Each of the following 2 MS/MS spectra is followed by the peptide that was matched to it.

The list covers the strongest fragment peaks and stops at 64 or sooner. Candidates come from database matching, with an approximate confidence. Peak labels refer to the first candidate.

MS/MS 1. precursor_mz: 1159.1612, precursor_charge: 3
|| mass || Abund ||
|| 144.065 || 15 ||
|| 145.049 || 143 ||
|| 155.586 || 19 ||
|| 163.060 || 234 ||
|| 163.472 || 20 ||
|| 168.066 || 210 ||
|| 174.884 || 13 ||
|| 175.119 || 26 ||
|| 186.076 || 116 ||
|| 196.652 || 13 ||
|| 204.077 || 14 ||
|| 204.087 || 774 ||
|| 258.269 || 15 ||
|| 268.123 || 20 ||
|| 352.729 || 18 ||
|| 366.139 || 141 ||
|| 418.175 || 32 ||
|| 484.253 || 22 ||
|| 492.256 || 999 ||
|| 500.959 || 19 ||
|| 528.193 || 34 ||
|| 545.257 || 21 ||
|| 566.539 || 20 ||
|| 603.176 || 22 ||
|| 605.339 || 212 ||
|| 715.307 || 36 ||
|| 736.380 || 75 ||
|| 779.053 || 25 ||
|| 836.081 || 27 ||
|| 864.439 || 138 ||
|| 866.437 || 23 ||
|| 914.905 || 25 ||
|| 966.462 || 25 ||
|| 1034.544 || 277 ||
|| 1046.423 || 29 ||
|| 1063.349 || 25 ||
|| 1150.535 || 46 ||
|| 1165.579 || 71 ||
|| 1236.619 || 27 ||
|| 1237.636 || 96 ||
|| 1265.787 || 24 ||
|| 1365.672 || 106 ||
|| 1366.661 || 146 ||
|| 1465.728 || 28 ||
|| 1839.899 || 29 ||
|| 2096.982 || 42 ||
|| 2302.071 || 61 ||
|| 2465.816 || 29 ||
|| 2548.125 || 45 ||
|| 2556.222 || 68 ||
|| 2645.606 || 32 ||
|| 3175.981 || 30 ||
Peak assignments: 175.119 [y1+ +R], 492.256 [y4+ +PGY], 605.339 [y5+ +L], 736.380 [y6+ +M], 864.439 [y7+ +Q], 1034.544 [y9+ +GI], 1165.579 [y10+ +M], 1236.619 [y11+ +A], 1365.672 [y12+ +E], 418.175 [b4+], 715.307 [b7-NH3+], 1046.423 [b10-NH3+], 144.065 [HexNAc fragment oxonium], 168.066 [HexNAc-2H2O oxonium], 186.076 [HexNAc-H2O oxonium], 204.087 [HexNAc oxonium], 366.139 [HexHexNAc oxonium], 528.193 [Hex2HexNAc oxonium], 1150.535 [Y1++], 2096.982 [Y0+]
Peptide: AMN[Glycan:HexNAc2Hex6]TSQVEAMGIQMLPGYR (0.90)
Error: +0.2 ppm
Bonds covered: 10 of 18
Protein: Procollagen galactosyltransferase 1 (Colgalt1, Q8K297)
Precursor neutral mass: 3474.462 Da
Residues the ladder does not order: A1-T4, S5-V7, G11-I12, P16-Y18

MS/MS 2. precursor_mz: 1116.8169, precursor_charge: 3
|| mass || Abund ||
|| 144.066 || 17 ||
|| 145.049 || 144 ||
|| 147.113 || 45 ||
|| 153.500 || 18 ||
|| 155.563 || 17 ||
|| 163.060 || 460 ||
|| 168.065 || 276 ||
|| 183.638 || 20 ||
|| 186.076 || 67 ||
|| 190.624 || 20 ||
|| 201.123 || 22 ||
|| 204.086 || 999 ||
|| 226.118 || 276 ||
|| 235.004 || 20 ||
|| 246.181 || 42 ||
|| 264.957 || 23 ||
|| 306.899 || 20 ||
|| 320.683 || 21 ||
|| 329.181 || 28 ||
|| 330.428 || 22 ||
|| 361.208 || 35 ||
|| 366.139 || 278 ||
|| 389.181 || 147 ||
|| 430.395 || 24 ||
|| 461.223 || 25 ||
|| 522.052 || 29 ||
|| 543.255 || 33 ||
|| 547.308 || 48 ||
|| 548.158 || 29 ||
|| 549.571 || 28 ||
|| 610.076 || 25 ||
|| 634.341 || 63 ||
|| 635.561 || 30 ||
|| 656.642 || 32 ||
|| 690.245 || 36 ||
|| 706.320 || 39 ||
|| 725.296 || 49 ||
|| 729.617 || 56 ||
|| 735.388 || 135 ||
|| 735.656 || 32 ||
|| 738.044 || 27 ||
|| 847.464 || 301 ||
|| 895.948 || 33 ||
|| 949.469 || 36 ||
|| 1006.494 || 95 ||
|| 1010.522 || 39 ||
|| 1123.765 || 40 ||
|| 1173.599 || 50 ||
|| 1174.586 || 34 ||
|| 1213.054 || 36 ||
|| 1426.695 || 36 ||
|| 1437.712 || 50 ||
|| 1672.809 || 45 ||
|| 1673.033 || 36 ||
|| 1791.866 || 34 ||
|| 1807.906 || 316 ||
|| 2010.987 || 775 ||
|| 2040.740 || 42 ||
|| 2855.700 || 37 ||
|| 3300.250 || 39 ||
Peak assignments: 147.113 [y1+ +K], 246.181 [y2+ +V], 361.208 [y3+ +D], 547.308 [y5+ +SV], 634.341 [y6+ +S], 735.388 [y7+ +T], 1173.599 [y11-NH3+], 201.123 [a2+], 329.181 [a3+], 144.066 [HexNAc fragment oxonium], 168.065 [HexNAc-2H2O oxonium], 186.076 [HexNAc-H2O oxonium], 204.086 [HexNAc oxonium], 366.139 [HexHexNAc oxonium], 1807.906 [Y0+], 2010.987 [Y1+]
Peptide: DLQNFLEN[Glycan:HexNAc2Hex7]VTSSVDVK (0.90)
Error: +0.1 ppm
Bonds covered: 6 of 15
Protein: Collagen alpha-5(VI) chain (Col6a5, A6H584)
Precursor neutral mass: 3347.429 Da
Residues the ladder does not order: D1-V9, S12-V13

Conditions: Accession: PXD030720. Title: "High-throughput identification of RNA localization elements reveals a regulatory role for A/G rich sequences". organism=Mus musculus. The study identifies RNA sequence elements in mouse 3′ UTRs that direct transcripts to neurites, using a massively parallel reporter assay in neuronal cell lines. Proteins binding the identified localization elements were found by pull-down with desthiobiotinylated RNA probes from lysates of differentiated CAD or N2a cells, followed by LC-MS/MS. Experimental condition: material: RNA pull-down eluate from differentiated neuronal cell lysate; extract: desthiobiotinylated RNA affinity purification. Protein digestion was performed with trypsin. Acquisition instrument: Q Exactive HF. These are deconvoluted peaks, so an ion of higher charge, the precursor included, can appear at its 1+ m/z.